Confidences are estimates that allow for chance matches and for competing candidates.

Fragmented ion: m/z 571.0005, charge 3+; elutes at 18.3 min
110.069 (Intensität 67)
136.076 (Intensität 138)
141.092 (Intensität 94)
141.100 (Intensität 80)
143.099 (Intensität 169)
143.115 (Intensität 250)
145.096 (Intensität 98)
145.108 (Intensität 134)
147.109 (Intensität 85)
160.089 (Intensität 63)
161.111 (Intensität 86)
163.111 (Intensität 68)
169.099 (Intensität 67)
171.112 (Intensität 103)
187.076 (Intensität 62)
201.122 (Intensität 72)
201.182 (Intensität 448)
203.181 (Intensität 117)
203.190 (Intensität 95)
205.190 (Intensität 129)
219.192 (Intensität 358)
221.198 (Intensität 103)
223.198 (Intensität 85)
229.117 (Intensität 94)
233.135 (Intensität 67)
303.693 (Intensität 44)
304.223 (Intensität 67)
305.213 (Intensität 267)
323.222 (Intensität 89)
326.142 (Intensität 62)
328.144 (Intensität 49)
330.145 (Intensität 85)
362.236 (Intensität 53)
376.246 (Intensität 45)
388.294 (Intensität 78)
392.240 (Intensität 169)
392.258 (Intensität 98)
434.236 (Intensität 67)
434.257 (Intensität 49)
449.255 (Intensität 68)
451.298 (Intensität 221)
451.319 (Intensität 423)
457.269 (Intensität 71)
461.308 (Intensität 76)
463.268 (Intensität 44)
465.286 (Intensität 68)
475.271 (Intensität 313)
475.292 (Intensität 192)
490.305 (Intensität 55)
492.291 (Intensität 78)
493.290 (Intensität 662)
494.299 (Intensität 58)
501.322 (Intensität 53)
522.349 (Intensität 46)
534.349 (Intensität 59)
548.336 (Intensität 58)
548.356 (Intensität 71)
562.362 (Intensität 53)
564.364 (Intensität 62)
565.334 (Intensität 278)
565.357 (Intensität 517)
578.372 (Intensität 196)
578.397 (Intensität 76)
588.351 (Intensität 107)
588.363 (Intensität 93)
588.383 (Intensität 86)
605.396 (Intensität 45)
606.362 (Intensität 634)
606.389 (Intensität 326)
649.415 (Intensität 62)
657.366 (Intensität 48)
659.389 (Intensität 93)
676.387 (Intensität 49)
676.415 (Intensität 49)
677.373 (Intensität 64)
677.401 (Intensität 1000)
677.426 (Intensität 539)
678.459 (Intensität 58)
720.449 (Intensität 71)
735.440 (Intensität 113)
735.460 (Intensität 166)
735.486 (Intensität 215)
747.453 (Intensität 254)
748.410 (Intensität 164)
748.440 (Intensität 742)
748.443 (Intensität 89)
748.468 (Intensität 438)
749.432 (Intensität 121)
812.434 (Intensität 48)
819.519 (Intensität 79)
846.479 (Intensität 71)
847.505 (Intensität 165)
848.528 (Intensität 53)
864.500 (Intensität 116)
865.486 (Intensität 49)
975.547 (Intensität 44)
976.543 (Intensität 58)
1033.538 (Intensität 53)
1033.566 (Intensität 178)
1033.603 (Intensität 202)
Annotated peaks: 305.213 -> whole tag, 392.240 -> b1, 451.319 -> y1, 465.286 -> a2, 475.292 -> b2-H2O, 493.290 -> b2, 494.299 -> b2 13C, 548.336 -> y2-NH3, 565.334 -> p-NH3^3, 565.357 -> y2, 578.372 -> a3, 588.363 -> b3-H2O, 606.389 -> b3, 649.415 -> a4, 659.389 -> b4-H2O, 677.426 -> b4, 678.459 -> y3, 720.449 -> a5, 735.460 -> y4, 748.443 -> b5, 819.519 -> a6, 846.479 -> y5-H2O, 847.505 -> b6, 864.500 -> y5, 976.543 -> b7, 1033.566 -> b8
Possible identities:
1) (+304.21)-STIAAVEGINK(+304.21), 99%
Modified residues: an iTRAQ 8-plex tag on the N-terminus and an iTRAQ 8-plex tag on K11; Precursor mass error: -19.9 ppm; Share of listed intensity explained: 34%; Bonds covered: 10 of 10; Stretches of unproven order: none

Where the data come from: The biological material was derived from Arachis hypogaea. The sample: run type: fraction series; material: shell; extract: high-pH reversed-phase peptide fraction; itraq channels: mixed treatment conditions. Proteins were proteolysed with trypsin. The measurements were made on TripleTOF 5600.